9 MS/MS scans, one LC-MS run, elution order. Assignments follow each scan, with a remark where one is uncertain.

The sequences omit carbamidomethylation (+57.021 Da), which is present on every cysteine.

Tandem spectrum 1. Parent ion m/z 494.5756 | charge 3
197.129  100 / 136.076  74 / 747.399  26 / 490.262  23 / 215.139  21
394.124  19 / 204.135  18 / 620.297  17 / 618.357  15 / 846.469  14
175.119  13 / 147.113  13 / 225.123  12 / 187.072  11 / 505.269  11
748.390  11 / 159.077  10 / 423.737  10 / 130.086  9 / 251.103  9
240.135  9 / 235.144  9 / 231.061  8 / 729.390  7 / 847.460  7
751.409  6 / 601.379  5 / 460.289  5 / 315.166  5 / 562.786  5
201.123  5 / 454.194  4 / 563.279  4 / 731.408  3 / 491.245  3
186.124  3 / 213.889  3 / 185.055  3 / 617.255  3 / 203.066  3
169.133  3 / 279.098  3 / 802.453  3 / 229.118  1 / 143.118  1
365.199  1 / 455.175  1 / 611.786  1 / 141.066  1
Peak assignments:
147.113: y1
204.135: y2
490.262: y5
618.357: y6
747.399: y7
846.469: y8
423.737: y8++
505.269: y9++
562.786: y10++
620.297: y11++
130.086: y1-NH3
186.124: y2-H2O
315.166: y3-NH3
729.390: y7-H2O
365.199: y7-H2O++
611.786: y11-NH3++
225.123: b2-H2O
455.175: b4-H2O
215.139: a2
141.066: int GT-H2O
159.077: int GT
201.123: int IN(deam)-CO
203.066: int N(deam)D-CO
229.118: int IN(deam)
231.061: int N(deam)D
251.103: int DY-CO
279.098: int DY
394.124: int N(deam)DY
136.076: imm Y
Peptide call: Q(deam)IN(deam)DYVEKGTQGK
Confidence: 0.80
Alternatives: QIN(deam)DYVEKGTQGK isolated at M+1 [0.15]
Deamidation and a 13C precursor both add about 1 Da.

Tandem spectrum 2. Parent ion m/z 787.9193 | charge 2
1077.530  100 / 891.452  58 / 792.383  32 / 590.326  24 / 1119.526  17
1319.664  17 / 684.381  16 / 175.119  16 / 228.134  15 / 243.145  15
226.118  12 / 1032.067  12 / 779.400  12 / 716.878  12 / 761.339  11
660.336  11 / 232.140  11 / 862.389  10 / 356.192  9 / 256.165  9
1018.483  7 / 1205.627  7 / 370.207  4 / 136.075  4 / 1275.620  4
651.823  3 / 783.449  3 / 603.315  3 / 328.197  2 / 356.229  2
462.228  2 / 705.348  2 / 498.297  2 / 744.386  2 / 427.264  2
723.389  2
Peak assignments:
175.119: y1
232.140: y2
462.228: y4
590.326: y5
705.348: y6
792.383: y7
891.452: y8
1077.530: y9
1205.627: y10
603.315: y10++
1319.664: y11
660.336: y11++
716.878: y12++
256.165: b3
370.207: b4
498.297: b5
684.381: b6
783.449: b7
651.823: y11-NH3++
779.400: p-NH3++
228.134: int IN
243.145: int NK
356.229: int INK
427.264: int AINK
Peptide call: AAINKWVSN(deam)KTEGR
Confidence: 0.98
Alternatives: none
Formula: C68H111N21O22

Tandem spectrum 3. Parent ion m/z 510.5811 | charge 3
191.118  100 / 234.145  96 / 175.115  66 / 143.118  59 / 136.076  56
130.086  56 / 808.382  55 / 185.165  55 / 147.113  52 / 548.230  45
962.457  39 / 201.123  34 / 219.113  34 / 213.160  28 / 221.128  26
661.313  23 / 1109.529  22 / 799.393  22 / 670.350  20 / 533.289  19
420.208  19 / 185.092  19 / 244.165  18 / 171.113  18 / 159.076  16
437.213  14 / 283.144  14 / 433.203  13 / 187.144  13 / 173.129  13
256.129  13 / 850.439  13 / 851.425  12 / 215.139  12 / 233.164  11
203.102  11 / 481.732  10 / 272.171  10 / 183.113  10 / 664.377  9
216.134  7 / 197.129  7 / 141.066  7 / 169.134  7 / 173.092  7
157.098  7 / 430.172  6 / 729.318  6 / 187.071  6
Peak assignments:
147.113: y1
234.145: y2
420.208: y4
533.289: y5
670.350: y6
799.393: y7
962.457: y8
481.732: y8++
1109.529: y9
219.113: b2
130.086: y1-NH3
216.134: y2-H2O
191.118: a2
159.076: int AD-CO
173.092: int AT
185.092: int TT-H2O
187.071: int AD
203.102: int TT
430.172: int YQ(deam)H
437.213: int HLAD
136.076: imm Y
Peptide call: FATTFYQ(deam)HLADSK
Confidence: 0.99
Alternatives: none
Formula: C71H100N16O22

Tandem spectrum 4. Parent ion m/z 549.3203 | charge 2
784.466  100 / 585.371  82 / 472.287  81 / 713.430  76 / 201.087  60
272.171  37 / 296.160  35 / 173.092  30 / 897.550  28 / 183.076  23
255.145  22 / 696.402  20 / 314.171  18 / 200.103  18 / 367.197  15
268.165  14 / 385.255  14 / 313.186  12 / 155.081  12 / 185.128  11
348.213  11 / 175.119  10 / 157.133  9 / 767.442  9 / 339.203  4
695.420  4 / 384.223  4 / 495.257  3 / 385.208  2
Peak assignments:
175.119: y1
272.171: y2
385.255: y3
472.287: y4
585.371: y5
713.430: y6
784.466: y7
897.550: y8
201.087: b2
314.171: b3
385.208: b4
255.145: y2-NH3
695.420: y6-H2O
696.402: y6-NH3
348.213: y6-H2O++
767.442: y7-NH3
384.223: y7-NH3++
183.076: b2-H2O
296.160: b3-H2O
367.197: b4-H2O
495.257: b5-H2O
173.092: a2
157.133: int AL-CO
185.128: int AL
200.103: int AQ
313.186: int LAQ
Peptide call: Q(deam)ALAQISLPR
Confidence: 0.99
Alternatives: none
Formula: C48H84N14O15

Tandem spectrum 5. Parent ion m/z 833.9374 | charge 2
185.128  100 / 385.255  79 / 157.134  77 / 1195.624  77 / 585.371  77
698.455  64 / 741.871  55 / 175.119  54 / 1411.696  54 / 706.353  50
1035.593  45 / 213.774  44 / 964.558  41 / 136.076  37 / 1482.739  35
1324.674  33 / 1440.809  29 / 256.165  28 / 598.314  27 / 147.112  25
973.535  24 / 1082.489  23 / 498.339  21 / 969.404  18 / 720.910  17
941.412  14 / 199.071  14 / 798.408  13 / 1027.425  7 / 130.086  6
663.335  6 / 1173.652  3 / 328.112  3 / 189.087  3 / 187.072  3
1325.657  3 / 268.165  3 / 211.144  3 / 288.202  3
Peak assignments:
175.119: y1
288.202: y2
385.255: y3
498.339: y4
585.371: y5
698.455: y6
964.558: y8
1035.593: y9
1195.624: y10
598.314: y10++
1324.674: y11
1411.696: y12
706.353: y12++
1482.739: y13
741.871: y13++
798.408: y14++
185.128: b2
256.165: b3
969.404: b9
1082.489: b10
157.134: a2
941.412: a9
211.144: int LP
Peptide call: ALASECAQ(deam)HLSLPLR
Confidence: 0.98
Alternatives: none
Formula: C71H119N21O23S

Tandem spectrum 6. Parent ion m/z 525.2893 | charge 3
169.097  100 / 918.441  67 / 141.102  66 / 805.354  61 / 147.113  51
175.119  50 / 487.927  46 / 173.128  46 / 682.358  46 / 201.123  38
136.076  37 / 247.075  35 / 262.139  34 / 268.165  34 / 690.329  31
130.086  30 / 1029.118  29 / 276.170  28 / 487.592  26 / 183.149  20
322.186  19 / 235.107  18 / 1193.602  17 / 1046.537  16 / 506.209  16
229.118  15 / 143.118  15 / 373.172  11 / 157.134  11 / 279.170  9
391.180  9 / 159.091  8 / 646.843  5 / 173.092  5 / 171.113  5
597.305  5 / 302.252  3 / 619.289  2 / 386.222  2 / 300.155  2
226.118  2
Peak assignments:
147.113: y1
262.139: y2
391.180: y3
506.209: y4
619.289: y5
690.329: y6
805.354: y7
918.441: y8
1046.537: y9
1193.602: y10
597.305: y10++
646.843: y11++
682.358: y12++
487.592: y13+++
130.086: y1-NH3
373.172: y3-H2O
183.149: a2
268.165: int PAV
300.155: int IDA
487.927: y13+++ isotope
Peptide call: IPAVFKIDALN(deam)EN(deam)K
Confidence: 0.99
Alternatives: none
Formula: C72H116N16O23

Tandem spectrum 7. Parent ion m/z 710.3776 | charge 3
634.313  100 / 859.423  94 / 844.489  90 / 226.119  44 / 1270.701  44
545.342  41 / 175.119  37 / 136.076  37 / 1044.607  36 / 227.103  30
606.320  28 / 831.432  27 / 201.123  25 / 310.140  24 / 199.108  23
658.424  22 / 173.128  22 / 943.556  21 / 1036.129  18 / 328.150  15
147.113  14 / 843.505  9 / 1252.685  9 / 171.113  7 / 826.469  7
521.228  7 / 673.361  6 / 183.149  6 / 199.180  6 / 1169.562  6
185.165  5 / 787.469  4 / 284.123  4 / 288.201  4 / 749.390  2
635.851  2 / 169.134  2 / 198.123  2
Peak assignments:
175.119: y1
288.201: y2
545.342: y5
658.424: y6
787.469: y7
844.489: y8
943.556: y9
1044.607: y10
1270.701: y12
635.851: y12++
521.228: b4
634.313: b5
859.423: b7
1252.685: y12-H2O
606.320: a5
831.432: a7
171.113: int GL
173.128: int TV-CO
198.123: int PQ-CO
199.108: int PE-CO
201.123: int TV
226.119: int PQ
227.103: int PE
310.140: int PET-H2O
328.150: int PET
Peptide call: RFCGLPQPETVGQ(deam)LGTVLR
Confidence: 0.99
Alternatives: none
Formula: C93H153N27O28S

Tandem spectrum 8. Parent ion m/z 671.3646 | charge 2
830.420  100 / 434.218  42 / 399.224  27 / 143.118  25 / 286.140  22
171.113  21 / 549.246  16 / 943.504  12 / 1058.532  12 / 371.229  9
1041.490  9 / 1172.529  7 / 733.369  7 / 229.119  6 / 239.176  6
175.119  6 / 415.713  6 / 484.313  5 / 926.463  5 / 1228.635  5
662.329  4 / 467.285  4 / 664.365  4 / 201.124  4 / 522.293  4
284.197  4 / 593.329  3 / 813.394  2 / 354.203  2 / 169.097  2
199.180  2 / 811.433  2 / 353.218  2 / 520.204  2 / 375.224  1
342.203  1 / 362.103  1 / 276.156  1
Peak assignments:
175.119: y1
434.218: y3
549.246: y4
662.329: y5
733.369: y6
830.420: y7
415.713: y7++
943.504: y8
1058.532: y9
1228.635: y11
171.113: b2
284.197: b3
399.224: b4
813.394: y7-NH3
143.118: a2
371.229: a4
169.097: int PA
201.124: int LD-CO
229.119: int LD
286.140: int GLD
342.203: int LDL
Peptide call: IGLDLPALN(deam)MQR
Confidence: 0.90
Alternatives: IGLDLPALNMQ(deam)R [0.05]
Same sequence; the site is what is uncertain.
Formula: C58H100N16O18S

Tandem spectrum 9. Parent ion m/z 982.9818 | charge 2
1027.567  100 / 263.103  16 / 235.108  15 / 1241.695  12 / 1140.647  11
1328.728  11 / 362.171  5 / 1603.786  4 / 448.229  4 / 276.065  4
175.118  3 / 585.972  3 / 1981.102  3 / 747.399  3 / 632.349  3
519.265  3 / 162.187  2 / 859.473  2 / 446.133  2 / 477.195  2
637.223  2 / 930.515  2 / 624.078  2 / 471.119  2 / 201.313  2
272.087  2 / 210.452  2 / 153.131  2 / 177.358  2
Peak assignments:
175.118: y1
448.229: y3
519.265: y4
632.349: y5
859.473: y7
930.515: y8
1027.567: y9
1140.647: y10
1241.695: y11
1328.728: y12
1603.786: y14
263.103: b2
362.171: b3
477.195: b4
637.223: b5
235.108: a2
276.065: int N(deam)C
Peptide call: DFVN(deam)CSTLPALNLASWR
Confidence: 0.99
Alternatives: none
Formula: C87H133N23O27S

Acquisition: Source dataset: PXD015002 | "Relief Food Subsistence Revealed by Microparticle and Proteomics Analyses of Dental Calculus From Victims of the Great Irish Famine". The sample was taken from Homo sapiens. Recorded for this sample: material: dental calculus (archaeological). Digestion of the proteins employed trypsin. Data were collected on Q Exactive.